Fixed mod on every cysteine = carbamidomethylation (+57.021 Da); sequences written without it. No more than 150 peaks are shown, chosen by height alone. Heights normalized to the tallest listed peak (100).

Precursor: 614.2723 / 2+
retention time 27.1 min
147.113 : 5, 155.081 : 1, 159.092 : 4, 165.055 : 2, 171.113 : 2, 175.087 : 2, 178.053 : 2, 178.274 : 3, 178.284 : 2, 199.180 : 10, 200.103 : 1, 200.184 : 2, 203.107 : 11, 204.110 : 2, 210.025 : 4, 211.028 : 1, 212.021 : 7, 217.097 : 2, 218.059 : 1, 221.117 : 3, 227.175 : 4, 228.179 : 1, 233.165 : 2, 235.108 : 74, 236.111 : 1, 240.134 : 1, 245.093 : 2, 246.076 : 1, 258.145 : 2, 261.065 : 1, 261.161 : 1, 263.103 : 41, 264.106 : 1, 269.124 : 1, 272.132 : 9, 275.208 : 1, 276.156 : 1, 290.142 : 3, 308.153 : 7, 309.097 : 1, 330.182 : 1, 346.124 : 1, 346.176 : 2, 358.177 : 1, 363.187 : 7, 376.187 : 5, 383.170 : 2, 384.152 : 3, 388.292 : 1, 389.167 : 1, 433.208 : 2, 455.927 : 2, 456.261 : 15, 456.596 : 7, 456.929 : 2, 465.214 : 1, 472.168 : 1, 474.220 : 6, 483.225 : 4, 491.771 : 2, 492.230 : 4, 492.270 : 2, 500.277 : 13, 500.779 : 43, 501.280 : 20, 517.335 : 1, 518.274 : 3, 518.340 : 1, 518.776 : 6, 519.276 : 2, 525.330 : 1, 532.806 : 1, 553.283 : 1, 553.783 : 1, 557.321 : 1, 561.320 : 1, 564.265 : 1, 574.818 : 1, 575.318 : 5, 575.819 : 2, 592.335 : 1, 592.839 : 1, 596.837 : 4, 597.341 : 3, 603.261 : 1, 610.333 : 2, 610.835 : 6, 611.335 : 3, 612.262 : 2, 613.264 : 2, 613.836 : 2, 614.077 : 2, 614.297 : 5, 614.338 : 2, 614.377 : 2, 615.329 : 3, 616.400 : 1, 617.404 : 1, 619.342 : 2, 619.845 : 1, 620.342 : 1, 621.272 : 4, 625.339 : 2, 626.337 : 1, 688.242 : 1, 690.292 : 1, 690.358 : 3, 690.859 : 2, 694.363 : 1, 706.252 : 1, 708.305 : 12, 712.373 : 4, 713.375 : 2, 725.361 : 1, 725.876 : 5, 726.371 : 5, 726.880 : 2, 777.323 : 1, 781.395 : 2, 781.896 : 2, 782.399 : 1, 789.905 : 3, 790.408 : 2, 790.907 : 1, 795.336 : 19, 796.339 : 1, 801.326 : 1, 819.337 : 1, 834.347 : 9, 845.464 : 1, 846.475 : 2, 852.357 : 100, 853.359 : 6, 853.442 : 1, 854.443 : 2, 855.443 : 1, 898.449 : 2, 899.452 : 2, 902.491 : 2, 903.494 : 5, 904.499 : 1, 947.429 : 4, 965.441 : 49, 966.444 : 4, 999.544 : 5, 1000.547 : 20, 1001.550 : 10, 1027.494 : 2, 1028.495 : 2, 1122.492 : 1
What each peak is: 147.113 is y1 | 276.156 is y2 | 363.187 is y3 | 492.230 is y4 | 621.272 is y5 | 708.305 is y6 | 795.336 is y7 | 852.357 is y8 | 965.441 is y9 | 483.225 is y9 2+ | 263.103 is b2 | 376.187 is b3 | 433.208 is b4 | 258.145 is y2-H2O | 474.220 is y4-H2O | 603.261 is y5-H2O | 690.292 is y6-H2O | 777.323 is y7-H2O | 389.167 is y7-H2O 2+ | 834.347 is y8-H2O | 947.429 is y9-H2O | 245.093 is b2-H2O | 358.177 is b3-H2O | 235.108 is a2 | 171.113 is int(LG) | 233.165 is int(FL-CO) | 261.161 is int(FL) | 346.124 is int(SEE) | 236.111 is a2 isotope | 264.106 is b2 isotope | 796.339 is y7 isotope | 853.359 is y8 isotope | 966.444 is y9 isotope
Matches: {"DFLGSSEESEK": "high, 99%"}
Elemental formula: C51H78N12O23 | Theoretical neutral mass: 1226.5303 Da | Bond coverage: 9 of 10 | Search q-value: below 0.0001 | Protein: Lethal(2) giant larvae protein homolog 1 (LLGL1, Q15334) | Organism: Homo sapiens | Neutral mass: 1226.530 Da

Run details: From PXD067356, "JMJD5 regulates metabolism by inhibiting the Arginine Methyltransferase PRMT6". The study covers Homo sapiens and Mus musculus. The sample: genotype: JMJD5 catalytically dead mutant. The protein sample was treated with trypsin for digestion. These are HCD spectra acquired on Orbitrap Fusion Lumos.